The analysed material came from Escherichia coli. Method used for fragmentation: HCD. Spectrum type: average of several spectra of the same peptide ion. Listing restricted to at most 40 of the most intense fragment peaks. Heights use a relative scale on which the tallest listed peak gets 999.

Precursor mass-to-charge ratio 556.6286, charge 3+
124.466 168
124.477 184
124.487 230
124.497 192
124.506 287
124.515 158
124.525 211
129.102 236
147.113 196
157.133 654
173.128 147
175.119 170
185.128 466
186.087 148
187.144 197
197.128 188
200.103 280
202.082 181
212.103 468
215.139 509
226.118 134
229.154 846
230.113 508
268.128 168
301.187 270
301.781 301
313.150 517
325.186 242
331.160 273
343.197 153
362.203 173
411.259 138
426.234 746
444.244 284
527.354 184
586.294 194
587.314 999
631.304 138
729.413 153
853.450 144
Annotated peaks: 129.102 [y1-H2O] | 147.113 [y1] | 186.087 [b2] | 362.203 [y4] | 587.314 [y6]
Putative peptide: QGNPVTVANSIPQAGSK [fairly high]
Modifications: none; Calculated monoisotopic mass: 1666.8638 Da; Share of listed intensity explained: 15%; Protein match: Thiol peroxidase (tpx, P0A862); Position in protein: 8-24; Species: Escherichia coli